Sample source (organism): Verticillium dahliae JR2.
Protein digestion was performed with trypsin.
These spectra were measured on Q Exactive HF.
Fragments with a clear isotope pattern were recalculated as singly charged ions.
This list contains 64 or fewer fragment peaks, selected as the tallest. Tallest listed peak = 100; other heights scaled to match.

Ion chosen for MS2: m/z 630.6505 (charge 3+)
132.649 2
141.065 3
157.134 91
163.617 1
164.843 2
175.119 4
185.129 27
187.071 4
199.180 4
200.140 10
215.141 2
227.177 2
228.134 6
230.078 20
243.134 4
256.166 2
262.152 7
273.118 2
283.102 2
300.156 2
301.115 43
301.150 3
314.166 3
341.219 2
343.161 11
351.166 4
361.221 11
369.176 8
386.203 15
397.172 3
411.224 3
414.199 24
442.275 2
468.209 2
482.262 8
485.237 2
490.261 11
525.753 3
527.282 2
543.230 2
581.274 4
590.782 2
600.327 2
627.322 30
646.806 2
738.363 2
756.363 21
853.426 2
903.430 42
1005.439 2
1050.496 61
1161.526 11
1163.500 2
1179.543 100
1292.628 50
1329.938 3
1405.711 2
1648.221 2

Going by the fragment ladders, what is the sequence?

Precursor record: m/z 630.6505 | charge 3+ | neutral mass 1888.930 Da.

Beginning at water plus a proton (19.018), read the y ions from the C-terminus:
y1 175.119: +156.101 = R
y2 262.152: +87.033 = S
y3 361.221: +99.069 = V
y4 490.261: +129.040 = E
y5 627.322: +137.061 = H
y6 756.363: +129.041 = E
y7 903.430: +147.067 = F
y8 1050.496: +147.066 = F
y9 1179.543: +129.047 = E
y10 1292.628: +113.085 = L/I
y11 1405.711: +113.083 = L/I
From the last y ion to the intact peptide (MH+): 484.23 = a gap (residues unknown)

b series (read from the N-terminus; start 1.007, a proton):
b2 185.129: +184.122 = a gap that could be A + L/I
b3 256.166: +71.037 = A
b5 485.237: +229.071 = a gap that could be D + N

Combined: <184.122>A<229.071>LLEFFEHEVSR. These steps give only the mass of each gap. L = Leu or Ile.

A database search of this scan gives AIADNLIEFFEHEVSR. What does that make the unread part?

- AI: calculated 184.121, observed 184.122
- DN: calculated 229.070, observed 229.071
Total: 1888.932 Da calculated, 1888.930 Da from the precursor.

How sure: firm, 99%
Peak assignments: 175.119 -> y1 | 262.152 -> y2 | 361.221 -> y3 | 490.261 -> y4 | 627.322 -> y5 | 314.166 -> y5^2 | 756.363 -> y6 | 903.430 -> y7 | 1050.496 -> y8 | 525.753 -> y8^2 | 1179.543 -> y9 | 1292.628 -> y10 | 1405.711 -> y11 | 185.129 -> b2 | 256.166 -> b3 | 485.237 -> b5 | 738.363 -> y6-H2O | 1161.526 -> y9-H2O | 581.274 -> y9-H2O^2 | 468.209 -> b5-NH3 | 157.134 -> a2 | 187.071 -> int AD | 199.180 -> int LI-CO | 200.140 -> int NL-CO | 215.141 -> int IE-CO | 227.177 -> int LI | 228.134 -> int NL | 230.078 -> int DN | 243.134 -> int IE | 300.156 -> int IAD | 301.115 -> int ADN | 341.219 -> int NLI | 343.161 -> int DNL | 414.199 -> int IADN